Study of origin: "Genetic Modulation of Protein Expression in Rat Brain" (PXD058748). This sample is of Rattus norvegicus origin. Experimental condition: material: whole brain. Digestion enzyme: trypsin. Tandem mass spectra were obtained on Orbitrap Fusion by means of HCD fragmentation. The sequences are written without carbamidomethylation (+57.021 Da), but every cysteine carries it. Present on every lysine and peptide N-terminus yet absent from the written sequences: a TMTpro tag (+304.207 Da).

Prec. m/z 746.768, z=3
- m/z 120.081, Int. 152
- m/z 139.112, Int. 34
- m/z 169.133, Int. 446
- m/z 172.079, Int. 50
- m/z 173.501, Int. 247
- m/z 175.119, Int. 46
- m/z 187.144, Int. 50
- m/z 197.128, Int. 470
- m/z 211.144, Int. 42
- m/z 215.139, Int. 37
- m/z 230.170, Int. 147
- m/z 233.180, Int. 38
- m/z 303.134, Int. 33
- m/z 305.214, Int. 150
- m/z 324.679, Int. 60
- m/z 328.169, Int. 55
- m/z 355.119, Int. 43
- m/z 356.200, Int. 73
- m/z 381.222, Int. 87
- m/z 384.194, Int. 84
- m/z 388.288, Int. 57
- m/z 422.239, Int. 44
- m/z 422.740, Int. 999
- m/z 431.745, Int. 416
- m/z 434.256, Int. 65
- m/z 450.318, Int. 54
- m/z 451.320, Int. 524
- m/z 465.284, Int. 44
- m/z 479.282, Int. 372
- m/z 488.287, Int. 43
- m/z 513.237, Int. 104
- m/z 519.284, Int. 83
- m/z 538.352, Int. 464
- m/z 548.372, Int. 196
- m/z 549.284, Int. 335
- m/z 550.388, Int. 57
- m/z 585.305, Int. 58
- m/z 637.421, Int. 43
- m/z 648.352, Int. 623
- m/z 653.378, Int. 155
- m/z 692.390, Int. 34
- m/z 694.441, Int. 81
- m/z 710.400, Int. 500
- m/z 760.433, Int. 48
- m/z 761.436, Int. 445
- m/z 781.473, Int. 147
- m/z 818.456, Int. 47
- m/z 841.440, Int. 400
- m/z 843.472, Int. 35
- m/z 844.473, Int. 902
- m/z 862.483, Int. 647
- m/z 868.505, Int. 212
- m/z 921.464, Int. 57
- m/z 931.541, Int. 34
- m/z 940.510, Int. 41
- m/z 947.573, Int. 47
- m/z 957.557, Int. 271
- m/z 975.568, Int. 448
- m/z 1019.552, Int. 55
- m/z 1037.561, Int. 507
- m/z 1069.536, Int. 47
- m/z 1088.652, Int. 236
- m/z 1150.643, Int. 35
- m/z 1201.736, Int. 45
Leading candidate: EDVLTLLLPVMGDSK
Probability: 99%
Molecular formula: C88[13C]14H174N18[15N]4O30S; Calculated mass: 2237.2838 Da; From protein: 26S proteasome non-ATPase regulatory subunit 2 (Psmd2, Q4FZT9); Location: 495-509; Measured neutral mass: 2237.282 Da
Peak labels:
169.13 → int. PV-CO
187.14 → int. LT-CO
197.13 → int. PV
211.14 → int. LP
215.14 → int. LT
305.21 → tag ion
328.17 → int. PVM
434.26 → b1
451.32 → y1
519.28 → y7^2+
538.35 → y2
549.28 → b2
648.35 → b3
653.38 → y3
692.39 → y4-H2O
710.40 → y4
761.44 → b4
841.44 → y5
844.47 → b5-H2O
862.48 → b5
940.51 → y6
947.57 → a6
957.56 → b6-H2O
975.57 → b6
1019.55 → y7-H2O
1037.56 → y7
1088.65 → b7
1150.64 → y8
1201.74 → b8